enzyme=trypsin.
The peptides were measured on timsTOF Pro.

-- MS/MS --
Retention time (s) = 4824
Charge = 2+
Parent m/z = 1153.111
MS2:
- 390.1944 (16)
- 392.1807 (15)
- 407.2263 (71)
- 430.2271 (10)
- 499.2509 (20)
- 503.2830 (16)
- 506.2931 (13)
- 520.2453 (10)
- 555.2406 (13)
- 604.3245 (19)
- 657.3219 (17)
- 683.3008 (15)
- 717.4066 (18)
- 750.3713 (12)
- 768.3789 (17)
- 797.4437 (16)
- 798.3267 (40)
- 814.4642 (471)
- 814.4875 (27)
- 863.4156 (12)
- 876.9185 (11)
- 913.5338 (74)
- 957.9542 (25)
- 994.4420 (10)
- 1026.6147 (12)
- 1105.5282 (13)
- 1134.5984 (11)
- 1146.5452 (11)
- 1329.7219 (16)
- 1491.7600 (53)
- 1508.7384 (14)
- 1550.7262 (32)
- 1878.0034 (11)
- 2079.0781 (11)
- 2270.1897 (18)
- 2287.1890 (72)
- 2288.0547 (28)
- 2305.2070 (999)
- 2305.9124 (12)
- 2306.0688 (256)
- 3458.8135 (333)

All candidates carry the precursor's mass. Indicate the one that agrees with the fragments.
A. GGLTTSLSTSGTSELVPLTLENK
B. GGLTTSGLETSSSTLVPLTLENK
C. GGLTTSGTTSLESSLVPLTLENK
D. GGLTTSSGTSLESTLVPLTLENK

Option C: GGLTTSGTTSLESSLVPLTLENK.

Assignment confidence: confident, 99%
Matched peaks: 390.1944: y3, 503.2830: y4, 604.3245: y5, 717.4066: y6, 814.4642: y7, 913.5338: y8, 1026.6147: y9, 1329.7219: y12, 430.2271: b5, 863.4156: b10, 1105.5282: b12, 1491.7600: b16, 797.4437: y7-NH3, 499.2509: b6-H2O, 657.3219: b8-H2O, 2305.2070: precursor